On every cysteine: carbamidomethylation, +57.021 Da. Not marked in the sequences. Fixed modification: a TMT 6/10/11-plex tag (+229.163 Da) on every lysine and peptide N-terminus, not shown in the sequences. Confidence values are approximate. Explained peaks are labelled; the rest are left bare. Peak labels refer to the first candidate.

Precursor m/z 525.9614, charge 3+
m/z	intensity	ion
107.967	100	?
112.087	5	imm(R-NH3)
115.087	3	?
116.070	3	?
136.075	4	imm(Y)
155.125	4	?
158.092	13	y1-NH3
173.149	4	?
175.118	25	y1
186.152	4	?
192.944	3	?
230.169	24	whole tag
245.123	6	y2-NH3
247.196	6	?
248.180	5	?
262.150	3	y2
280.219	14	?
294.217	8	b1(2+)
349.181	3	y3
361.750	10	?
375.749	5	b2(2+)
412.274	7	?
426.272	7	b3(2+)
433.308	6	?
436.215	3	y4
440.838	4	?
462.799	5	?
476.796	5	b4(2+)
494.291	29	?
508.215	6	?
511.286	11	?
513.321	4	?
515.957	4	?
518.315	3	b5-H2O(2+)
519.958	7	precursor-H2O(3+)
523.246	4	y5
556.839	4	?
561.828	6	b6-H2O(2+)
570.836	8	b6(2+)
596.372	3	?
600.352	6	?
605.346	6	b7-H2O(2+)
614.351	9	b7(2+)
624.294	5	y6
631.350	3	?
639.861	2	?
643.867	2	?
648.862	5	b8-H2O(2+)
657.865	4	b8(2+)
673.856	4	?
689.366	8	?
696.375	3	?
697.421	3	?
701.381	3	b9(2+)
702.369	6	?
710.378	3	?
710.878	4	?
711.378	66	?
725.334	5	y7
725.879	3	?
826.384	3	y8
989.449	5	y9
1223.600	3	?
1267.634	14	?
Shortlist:
1. KYTTTSSSSR - 99%
Modified residues: only the fixed ones
Calculated mass: 1574.8670 Da
Bonds covered: 9 of 9
Measured neutral mass: 1574.862 Da
Peptide ends: one end was not made by the enzyme
Order not shown by the fragments: none

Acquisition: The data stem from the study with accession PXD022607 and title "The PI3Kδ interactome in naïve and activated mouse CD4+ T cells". Sample origin: Mus musculus. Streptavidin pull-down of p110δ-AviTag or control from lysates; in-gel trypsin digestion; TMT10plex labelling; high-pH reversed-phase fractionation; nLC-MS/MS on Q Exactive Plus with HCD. The enzyme used for digestion was trypsin. Fragmentation: HCD; instrument: Q Exactive Plus.